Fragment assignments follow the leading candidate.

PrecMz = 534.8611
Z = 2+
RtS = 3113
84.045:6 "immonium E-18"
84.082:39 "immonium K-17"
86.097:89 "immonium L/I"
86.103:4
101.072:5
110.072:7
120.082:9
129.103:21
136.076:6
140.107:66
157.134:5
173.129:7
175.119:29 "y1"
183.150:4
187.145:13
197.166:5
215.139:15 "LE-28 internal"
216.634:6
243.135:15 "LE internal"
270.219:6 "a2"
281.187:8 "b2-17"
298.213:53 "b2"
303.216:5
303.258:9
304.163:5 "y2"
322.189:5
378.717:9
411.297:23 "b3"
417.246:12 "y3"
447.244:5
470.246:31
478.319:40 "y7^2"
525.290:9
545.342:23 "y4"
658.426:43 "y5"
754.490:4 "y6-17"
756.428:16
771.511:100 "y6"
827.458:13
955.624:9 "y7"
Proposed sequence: LK(+56.03)LLKLER
ID confidence: probable
Molecular formula: C50H93N13O12
Bond coverage: 7 of 7
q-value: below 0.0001
Protein: 26S proteasome regulatory subunit 4 (PSMC1, P62191)
Organism: Homo sapiens
Precursor neutral mass: 1067.708 Da

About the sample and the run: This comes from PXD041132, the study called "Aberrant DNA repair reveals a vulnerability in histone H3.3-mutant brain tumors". Organism of origin: Homo sapiens. Conditions of this sample: strain: U2OS; material: cells (histone gel bands from total extract). enzyme=trypsin. Fragment spectra were generated by HCD and measured on Q Exactive HF.